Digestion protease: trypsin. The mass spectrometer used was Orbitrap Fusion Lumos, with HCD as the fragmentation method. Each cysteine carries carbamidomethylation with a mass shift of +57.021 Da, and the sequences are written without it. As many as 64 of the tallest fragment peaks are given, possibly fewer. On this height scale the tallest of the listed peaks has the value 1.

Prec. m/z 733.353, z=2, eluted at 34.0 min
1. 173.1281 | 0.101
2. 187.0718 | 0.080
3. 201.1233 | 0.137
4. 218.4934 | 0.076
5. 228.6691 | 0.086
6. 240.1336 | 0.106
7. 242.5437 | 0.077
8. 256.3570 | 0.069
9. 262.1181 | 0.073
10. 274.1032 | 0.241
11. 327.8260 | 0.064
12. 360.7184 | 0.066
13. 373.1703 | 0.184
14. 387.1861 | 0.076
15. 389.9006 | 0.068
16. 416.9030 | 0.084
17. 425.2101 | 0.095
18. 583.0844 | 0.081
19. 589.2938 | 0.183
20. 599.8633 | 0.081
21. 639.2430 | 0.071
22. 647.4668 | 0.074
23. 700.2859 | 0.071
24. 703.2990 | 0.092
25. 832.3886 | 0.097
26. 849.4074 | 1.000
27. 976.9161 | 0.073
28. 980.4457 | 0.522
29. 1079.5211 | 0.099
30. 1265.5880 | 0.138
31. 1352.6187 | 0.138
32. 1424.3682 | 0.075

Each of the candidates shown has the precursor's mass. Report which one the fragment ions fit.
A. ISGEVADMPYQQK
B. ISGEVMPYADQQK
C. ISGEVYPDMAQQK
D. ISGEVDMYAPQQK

Which one? B, ISGEVMPYADQQK. Ion types: b and y; matched: 6 for A, 9 for B, 6 for C and 6 for D.

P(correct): 0.99
Identified fragments: 173.1281 is a2, 187.0718 is internal GE, 201.1233 is b2, 240.1336 is b3-H2O, 274.1032 is internal SGE, 373.1703 is internal SGEV, 387.1861 is b4, 425.2101 is y7^2, 589.2938 is y5, 832.3886 is y7-NH3, 849.4074 is y7, 980.4457 is y8, 1079.5211 is y9, 1265.5880 is y11, 1352.6187 is y12